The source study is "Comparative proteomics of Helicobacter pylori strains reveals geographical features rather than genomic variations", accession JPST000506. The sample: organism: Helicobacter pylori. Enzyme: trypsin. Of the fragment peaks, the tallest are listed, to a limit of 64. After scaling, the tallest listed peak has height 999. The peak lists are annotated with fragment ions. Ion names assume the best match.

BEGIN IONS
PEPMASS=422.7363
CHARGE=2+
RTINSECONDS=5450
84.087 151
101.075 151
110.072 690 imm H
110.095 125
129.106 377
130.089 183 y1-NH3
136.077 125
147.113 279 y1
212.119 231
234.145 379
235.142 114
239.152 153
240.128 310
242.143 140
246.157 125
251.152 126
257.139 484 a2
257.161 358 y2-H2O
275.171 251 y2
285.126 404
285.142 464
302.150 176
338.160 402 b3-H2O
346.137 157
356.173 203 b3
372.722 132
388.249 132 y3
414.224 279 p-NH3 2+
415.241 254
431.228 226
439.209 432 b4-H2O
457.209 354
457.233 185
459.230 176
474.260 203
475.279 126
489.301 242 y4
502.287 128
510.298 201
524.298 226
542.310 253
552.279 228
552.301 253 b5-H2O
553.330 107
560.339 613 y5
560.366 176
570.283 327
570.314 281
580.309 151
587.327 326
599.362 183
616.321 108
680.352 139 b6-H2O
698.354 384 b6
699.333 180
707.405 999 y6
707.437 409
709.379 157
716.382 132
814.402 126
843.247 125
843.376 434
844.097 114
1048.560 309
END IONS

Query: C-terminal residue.
Lysine [K].

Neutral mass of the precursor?
It is 843.458 Da, since (m/z − 1.00728) × 2 gives that value.

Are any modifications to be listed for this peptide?
None to report.

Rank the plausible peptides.
1) HFATLQK (very strong, 99%)

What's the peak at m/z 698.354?
It is b6 at m/z 698.354: the first 6 residues (HFATLQ), charge 1+.

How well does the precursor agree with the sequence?
Referenced to the computed m/z of 422.7374, the error is -2.6 ppm.

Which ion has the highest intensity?
The signal at m/z 707.405 is annotated y6: the last 6 residues (FATLQK), charge 1+.

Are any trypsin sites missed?
The peptide contains none.